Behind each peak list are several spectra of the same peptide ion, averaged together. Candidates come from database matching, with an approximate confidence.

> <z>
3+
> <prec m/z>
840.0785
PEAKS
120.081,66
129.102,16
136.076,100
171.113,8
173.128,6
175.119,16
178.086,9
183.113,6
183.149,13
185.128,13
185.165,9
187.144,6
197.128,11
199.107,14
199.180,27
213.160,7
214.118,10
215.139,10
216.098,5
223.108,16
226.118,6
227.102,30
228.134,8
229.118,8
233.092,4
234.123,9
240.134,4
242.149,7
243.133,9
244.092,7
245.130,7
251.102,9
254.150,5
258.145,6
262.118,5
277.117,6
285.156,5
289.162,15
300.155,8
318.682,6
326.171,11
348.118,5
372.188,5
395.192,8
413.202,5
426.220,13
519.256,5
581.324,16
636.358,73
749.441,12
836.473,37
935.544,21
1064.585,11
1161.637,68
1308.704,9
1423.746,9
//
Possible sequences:
- YSDN[Deamidated]GSTLSAVNFPEVSLPLHGGR - tentative
- YSDNGSTLSAVN[Deamidated]FPEVSLPLHGGR - tentative
From protein: D-3-phosphoglycerate dehydrogenase (serA, P0A9T0)
Organism: Escherichia coli
Explained peaks, taking the likeliest candidate:
y(1): 175.119
y(3): 289.162
y(4): 426.220
y(6): 636.358
y(6)++: 318.682
y(7): 749.441
y(8): 836.473
y(9): 935.544
y(10): 1064.585
y(11): 1161.637
y(11)++: 581.324
y(12): 1308.704
b(2): 251.102
b(2)-H2O: 233.092
b(3)-H2O: 348.118
a(2): 223.108
AV internal: 171.113
TL-CO internal: 187.144
TL-H2O internal: 197.128
PE-CO internal: 199.107
VN internal: 214.118
TL internal: 215.139
PE internal: 227.102
EV internal: 229.118
NF-CO internal: 234.123
SAV-H2O internal: 240.134
FP internal: 245.130
SAV internal: 258.145
NF internal: 262.118
AVN internal: 285.156
PEV internal: 326.171
SAVN internal: 372.188
PEVS internal: 413.202
imm F: 120.081
imm Y: 136.076

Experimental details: Species: Escherichia coli. Note that fragmentation was by HCD.